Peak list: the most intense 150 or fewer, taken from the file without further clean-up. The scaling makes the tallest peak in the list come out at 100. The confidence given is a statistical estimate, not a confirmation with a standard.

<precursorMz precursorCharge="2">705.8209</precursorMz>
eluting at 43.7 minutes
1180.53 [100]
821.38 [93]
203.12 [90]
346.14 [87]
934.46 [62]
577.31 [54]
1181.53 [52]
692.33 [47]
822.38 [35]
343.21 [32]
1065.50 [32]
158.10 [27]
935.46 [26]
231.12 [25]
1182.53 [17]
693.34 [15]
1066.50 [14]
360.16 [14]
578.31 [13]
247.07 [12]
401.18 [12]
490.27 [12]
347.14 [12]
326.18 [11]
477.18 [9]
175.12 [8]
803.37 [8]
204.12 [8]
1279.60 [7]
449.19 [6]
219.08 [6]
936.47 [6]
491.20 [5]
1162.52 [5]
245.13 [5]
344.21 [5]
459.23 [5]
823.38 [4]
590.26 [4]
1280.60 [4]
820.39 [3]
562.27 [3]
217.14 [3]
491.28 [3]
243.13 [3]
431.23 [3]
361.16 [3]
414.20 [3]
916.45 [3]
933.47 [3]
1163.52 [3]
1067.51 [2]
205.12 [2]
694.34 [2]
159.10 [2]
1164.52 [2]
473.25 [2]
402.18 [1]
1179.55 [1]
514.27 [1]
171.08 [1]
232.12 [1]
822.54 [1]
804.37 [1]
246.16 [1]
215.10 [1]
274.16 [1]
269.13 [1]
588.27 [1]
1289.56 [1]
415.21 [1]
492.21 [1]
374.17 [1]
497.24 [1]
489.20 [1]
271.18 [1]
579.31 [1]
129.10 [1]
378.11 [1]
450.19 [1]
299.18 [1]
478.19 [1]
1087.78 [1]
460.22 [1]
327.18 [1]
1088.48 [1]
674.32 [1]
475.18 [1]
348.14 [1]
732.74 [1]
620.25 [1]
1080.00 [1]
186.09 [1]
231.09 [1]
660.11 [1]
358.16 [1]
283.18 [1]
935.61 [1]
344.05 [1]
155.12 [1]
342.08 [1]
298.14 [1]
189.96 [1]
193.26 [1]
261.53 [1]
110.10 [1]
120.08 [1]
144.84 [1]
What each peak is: 175.12 [y1], 246.16 [y2], 343.21 [y3], 490.27 [y4], 577.31 [y5], 692.33 [y6], 821.38 [y7], 934.46 [y8], 1065.50 [y9], 1180.53 [y10], 1279.60 [y11], 231.12 [b2], 346.14 [b3], 477.18 [b4], 590.26 [b5], 326.18 [y3-NH3], 473.25 [y4-NH3], 674.32 [y6-H2O], 803.37 [y7-H2O], 916.45 [y8-H2O], 1162.52 [y10-H2O], 203.12 [a2], 449.19 [a4], 562.27 [a5], 215.10 [int. VD], 217.14 [int. ML-CO], 219.08 [int. DM-CO], 243.13 [int. LQ[Deamidated]], 245.13 [int. ML], 247.07 [int. DM], 358.16 [int. LQ[Deamidated]D], 360.16 [int. DML], 374.17 [int. MLQ[Deamidated]], 459.23 [int. VDML], 489.20 [int. DMLQ[Deamidated]], 120.08 [Imm-F], 204.12 [a2 iso1], 232.12 [b2 iso1], 327.18 [y3-NH3 iso1], 344.21 [y3 iso1], 347.14 [b3 iso1], 361.16 [int. DML iso1], 450.19 [a4 iso1], 460.22 [int. VDML iso1], 478.19 [b4 iso1], 491.28 [y4 iso1], 578.31 [y5 iso1], 579.31 [y5 iso2], 693.34 [y6 iso1], 694.34 [y6 iso2], 804.37 [y7-H2O iso1], 822.38 [y7 iso1], 823.38 [y7 iso2], 935.46 [y8 iso1], 936.47 [y8 iso2], 1066.50 [y9 iso1], 1067.51 [y9 iso2], 1163.52 [y10-H2O iso1], 1164.52 [y10-H2O iso2], 1181.53 [y10 iso1], 1182.53 [y10 iso2], 1280.60 [y11 iso1]
ID: MVDMLQ[Deamidated]DSFPAR [almost certain]
PTMs: deamidation on Q6
Elemental formula: C60H95N15O20S2
Calculated mass: 1409.6319 Da
Mass error: -3.3 ppm
Intensity explained: 91%
From protein: Retinaldehyde-binding protein 1 (RLBP1, P12271)
Observed mass: 1409.627 Da
Residues whose order the peaks leave open: none

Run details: Taxon: Homo sapiens. Proteins were cut into peptides with trypsin. Fragmentation: HCD.